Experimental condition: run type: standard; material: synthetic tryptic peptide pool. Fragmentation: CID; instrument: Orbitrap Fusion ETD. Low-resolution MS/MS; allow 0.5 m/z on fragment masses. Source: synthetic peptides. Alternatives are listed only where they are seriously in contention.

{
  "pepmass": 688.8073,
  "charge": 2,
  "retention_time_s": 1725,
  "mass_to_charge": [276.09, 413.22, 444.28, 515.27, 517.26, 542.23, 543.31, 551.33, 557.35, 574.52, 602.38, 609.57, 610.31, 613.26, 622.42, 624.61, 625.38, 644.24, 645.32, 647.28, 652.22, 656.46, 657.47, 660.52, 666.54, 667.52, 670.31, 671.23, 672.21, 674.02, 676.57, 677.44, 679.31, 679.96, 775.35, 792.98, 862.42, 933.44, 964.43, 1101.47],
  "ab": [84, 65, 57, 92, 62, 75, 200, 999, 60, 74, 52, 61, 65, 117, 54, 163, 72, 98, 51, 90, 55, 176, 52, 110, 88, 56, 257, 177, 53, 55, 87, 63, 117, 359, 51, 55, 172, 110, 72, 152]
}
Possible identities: {"AGFPAASQYAHPC(+57.02)": "secure, 99%"}
Modified residues: carbamidomethylation on C13
Molecular formula: C61H85N17O18S
Monoisotopic mass: 1375.5979 Da
Precursor neutral mass: 1375.600 Da
Order taken from the database: A1-A5, Y9-A10, H11-C13
Assignments:
y3	413.22
y5	647.28
y6	775.35
y7	862.42
y8	933.44
b5	444.28
b6	515.27
b7	602.38
b10	964.43
y12-H2O 2+	644.24
y2 or b3	276.09
y10 2+ or b11 2+	551.33
y10 or b11	1101.47
precursor-H2O 2+	679.96